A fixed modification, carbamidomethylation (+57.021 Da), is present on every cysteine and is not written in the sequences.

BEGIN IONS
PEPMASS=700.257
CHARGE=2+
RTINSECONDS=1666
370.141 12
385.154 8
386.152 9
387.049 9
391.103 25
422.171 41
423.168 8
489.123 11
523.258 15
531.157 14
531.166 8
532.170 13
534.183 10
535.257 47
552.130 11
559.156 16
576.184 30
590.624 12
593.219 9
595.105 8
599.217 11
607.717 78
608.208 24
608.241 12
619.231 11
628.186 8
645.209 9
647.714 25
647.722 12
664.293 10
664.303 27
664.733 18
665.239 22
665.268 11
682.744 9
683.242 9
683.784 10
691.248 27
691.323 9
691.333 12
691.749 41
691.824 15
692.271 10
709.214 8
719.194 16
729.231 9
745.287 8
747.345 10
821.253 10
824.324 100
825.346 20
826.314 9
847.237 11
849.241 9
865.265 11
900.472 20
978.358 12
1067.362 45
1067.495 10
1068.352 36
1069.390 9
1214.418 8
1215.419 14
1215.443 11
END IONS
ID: ANFY(ph)CELCDK
ID confidence: 0.99
Formula: C56H83N14O22PS2 | Matched intensity: 51% | Bonds covered: 7 of 9 | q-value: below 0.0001
Assigned peaks: internal FY(ph) (391.103); y3 (422.171); y7++ (534.183); y4 (535.257); b4-NH3 (559.156); b4 (576.184); y8++ (607.717); y5 (664.293); y9++ (664.733); y9++ isotope (665.239); parent-H2O++ (691.248); parent-NH3++ (691.749); b5-NH3 (719.194); y6 (824.324); b6-H2O (847.237); b6 (865.265); b7 (978.358); y7 (1067.362); y8 (1214.418)

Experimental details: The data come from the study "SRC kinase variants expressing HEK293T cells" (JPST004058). Species sampled: Homo sapiens. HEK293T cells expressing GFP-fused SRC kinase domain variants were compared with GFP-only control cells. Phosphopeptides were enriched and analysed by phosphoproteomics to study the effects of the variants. Recorded for this sample: strain: HEK293T; material: cell lysate; extract: TiO2 phosphopeptide enrichment. Proteins were proteolysed with trypsin.